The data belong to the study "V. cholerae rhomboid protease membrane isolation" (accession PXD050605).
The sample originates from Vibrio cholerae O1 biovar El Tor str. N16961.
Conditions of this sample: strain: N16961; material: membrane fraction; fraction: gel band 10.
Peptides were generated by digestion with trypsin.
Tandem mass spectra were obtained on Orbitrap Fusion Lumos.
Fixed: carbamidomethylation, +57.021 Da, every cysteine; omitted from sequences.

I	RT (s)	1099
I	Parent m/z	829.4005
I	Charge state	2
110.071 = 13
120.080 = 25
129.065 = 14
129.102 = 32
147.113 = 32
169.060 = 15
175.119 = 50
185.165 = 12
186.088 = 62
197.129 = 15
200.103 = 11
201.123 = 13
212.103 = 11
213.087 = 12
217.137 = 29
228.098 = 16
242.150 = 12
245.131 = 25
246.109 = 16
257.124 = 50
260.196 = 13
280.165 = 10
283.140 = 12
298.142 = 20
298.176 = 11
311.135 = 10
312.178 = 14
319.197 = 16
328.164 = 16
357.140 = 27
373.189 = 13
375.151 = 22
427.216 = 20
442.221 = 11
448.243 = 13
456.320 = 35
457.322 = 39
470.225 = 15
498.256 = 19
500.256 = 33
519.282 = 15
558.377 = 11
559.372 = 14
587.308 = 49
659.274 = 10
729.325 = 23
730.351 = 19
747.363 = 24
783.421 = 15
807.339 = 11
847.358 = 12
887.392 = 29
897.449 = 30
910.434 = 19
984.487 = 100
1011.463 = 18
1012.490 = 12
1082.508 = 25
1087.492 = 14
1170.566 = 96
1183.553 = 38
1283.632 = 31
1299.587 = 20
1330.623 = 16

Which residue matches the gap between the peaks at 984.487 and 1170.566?
A difference of 186.079 is observed; it matches tryptophan (W), residue mass 186.079.

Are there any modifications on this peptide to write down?
None.

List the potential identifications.
SGTELWSNTQLEHR
Estimated confidence: very high, 99%

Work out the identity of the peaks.
175.119: y1; 312.178: y2; 783.421: y6; 897.449: y7; 984.487: y8; 1170.566: y9; 246.109: b3; 375.151: b4; 228.098: b3-18; 357.140: b4-18; 470.225: b5-18; 110.071: immonium H
Looks chimeric with: MLLPDTVGTGGDSHTR, 2+, precursor 828.90. Ions: 245.131: b2; 500.256: y4; 729.325: y7; 887.392: y9; 1299.587: y13